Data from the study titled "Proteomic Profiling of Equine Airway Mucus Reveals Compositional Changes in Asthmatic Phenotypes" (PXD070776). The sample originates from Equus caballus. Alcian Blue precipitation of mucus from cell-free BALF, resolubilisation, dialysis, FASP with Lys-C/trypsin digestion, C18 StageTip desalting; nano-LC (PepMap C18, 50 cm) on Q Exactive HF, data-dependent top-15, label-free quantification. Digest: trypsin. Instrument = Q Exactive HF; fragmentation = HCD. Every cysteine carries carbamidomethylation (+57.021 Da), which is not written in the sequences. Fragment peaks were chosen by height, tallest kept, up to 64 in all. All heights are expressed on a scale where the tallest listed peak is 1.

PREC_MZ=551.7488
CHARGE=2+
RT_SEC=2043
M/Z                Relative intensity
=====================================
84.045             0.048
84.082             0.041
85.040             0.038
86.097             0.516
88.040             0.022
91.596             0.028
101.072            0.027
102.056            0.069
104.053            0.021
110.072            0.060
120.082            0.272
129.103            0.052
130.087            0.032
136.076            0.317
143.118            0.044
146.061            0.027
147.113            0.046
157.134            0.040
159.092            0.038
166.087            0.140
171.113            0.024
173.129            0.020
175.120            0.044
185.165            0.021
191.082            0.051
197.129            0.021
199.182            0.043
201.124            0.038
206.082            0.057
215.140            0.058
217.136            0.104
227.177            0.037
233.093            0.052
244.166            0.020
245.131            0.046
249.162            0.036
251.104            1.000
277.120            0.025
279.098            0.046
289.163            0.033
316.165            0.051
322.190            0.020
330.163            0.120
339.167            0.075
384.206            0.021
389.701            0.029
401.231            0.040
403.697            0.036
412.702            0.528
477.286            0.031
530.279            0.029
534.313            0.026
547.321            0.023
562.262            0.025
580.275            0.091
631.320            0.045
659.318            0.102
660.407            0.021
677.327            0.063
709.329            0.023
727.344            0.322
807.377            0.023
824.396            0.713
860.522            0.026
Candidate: DYPFREEF (fairly confident, 90%)
Formula: C52H67N11O16 | Calculated monoisotopic mass: 1101.4767 Da | Precursor mass error: +5.7 ppm | Explained intensity: 65% | Bonds covered: 4 of 7 | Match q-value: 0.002
Fragment annotation: 84.045 -> Imm-E-H2O; 88.040 -> a1; 102.056 -> Imm-E; 120.082 -> Imm-F; 136.076 -> Imm-Y; 166.087 -> y1; 217.136 -> PF-CO internal; 245.131 -> PF internal; 251.104 -> a2; 277.120 -> y2-H2O; 279.098 -> b2; 401.231 -> PFR internal; 403.697 -> y6-H2O^2; 412.702 -> y6^2; 562.262 -> y4-H2O; 580.275 -> y4; 659.318 -> PFREE internal; 709.329 -> y5-H2O; 727.344 -> y5; 807.377 -> y6-NH3; 824.396 -> y6